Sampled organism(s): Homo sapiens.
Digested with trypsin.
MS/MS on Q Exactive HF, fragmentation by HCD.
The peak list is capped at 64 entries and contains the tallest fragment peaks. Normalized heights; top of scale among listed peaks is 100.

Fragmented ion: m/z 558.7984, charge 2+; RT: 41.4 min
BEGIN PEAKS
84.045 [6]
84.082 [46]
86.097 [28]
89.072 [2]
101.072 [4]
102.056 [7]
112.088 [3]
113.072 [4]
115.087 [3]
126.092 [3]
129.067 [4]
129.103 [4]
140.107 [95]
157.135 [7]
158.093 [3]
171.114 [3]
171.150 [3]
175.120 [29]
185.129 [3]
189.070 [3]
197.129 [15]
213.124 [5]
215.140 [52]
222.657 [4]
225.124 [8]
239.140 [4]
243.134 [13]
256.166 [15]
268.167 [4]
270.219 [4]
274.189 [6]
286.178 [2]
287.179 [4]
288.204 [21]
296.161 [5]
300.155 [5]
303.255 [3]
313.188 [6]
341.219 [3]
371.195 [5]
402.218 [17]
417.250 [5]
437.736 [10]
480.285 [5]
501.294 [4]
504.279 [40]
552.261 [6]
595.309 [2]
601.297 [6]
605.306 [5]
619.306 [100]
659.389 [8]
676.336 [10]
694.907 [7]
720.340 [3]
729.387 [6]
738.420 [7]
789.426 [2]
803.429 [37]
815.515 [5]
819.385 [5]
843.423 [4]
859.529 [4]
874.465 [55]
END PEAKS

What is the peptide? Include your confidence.
1. ELAK[+56.0262]DSELR (90%)

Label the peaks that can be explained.
imm E-H2O = 84.045; imm L/I = 86.097; a1 = 102.056; imm R-NH3 = 112.088; int LA-CO = 157.135; y1-NH3 = 158.093; y1 = 175.120; int LA = 185.129; a2 = 215.140; b2-H2O = 225.124; b2 = 243.134; int AK[+56.0262] = 256.166; a3 = 286.178; y2 = 288.204; b3-H2O = 296.161; int K[+56.0262]D = 300.155; int AK[+56.0262]D = 371.195; y6^2 = 402.218; y3 = 417.250; y7^2 = 437.736; b4-H2O = 480.285; y4 = 504.279; b5-H2O = 595.309; y5-H2O = 601.297; y5 = 619.306; y6 = 803.429; y7 = 874.465

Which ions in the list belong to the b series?
b2.